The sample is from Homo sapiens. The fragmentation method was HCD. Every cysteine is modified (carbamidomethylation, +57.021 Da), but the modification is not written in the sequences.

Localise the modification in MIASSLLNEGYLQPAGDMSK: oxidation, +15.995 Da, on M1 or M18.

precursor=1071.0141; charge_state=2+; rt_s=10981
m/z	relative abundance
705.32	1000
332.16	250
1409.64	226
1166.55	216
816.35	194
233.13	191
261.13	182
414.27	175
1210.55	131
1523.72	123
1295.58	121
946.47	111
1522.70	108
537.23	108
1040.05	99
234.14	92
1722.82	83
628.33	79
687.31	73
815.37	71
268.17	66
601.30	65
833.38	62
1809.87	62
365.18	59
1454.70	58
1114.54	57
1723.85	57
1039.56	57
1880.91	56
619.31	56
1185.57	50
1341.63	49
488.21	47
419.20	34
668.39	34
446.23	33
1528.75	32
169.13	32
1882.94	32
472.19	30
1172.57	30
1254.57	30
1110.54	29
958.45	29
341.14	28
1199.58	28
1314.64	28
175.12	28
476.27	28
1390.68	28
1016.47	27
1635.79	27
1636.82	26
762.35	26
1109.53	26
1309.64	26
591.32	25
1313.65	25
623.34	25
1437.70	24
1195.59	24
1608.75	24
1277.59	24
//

With the modification at M1, the peptide reads M(ox)IASSLLNEGYLQPAGDMSK. b3 at 332.16, y7 at 705.32 and y13 at 1409.64 will fit M1 but will not fit M18.

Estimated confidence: 99%
Peak annotations: a2 (233.13); y2 (234.14); b2 (261.13); b3-CH4SO (268.17); b3 (332.16); int(PAGD) (341.14); y3 (365.18); b4 (419.20); int(PAGDM) (472.19); b5-H2O (488.21); y5 (537.23); a6 (591.32); b6-H2O (601.30); b6 (619.31); b7-CH4SO (668.39); y7-H2O (687.31); y7 (705.32); y8-H2O (815.37); y8-NH3 (816.35); y8 (833.38); y9 (946.47); b9-NH3 (958.45); y10 (1109.53); y10 13C (1110.54); y11 (1166.55); y12-H2O (1277.59); y12 (1295.58); y13 (1409.64); y14 (1522.70); y15 (1635.79); y16 (1722.82); y17 (1809.87); y18 (1880.91)